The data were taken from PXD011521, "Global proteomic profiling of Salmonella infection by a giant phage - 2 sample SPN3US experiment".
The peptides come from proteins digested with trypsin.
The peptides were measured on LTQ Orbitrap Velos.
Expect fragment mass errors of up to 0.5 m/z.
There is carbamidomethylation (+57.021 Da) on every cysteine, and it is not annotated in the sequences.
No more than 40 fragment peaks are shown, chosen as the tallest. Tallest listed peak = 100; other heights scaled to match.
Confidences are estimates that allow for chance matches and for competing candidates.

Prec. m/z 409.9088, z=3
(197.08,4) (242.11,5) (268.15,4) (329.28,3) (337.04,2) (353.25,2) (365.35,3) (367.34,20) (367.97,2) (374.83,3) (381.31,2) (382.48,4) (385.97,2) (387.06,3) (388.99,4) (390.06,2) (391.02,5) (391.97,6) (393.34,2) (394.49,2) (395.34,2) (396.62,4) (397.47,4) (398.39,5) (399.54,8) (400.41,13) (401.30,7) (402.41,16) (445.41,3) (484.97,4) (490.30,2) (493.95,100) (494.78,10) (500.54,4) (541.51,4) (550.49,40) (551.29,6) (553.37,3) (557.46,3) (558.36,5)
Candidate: GALPLHHLIEK
Certainty: possible, 45%
Also possible: GALPLHHLLEK [possible, 45%]
These differ only by I and L, which have the same mass.
Fragment matches (first sequence):
- 493.95: y8²⁺
- 550.49: y9²⁺
- 367.34: y9³⁺
- 242.11: b3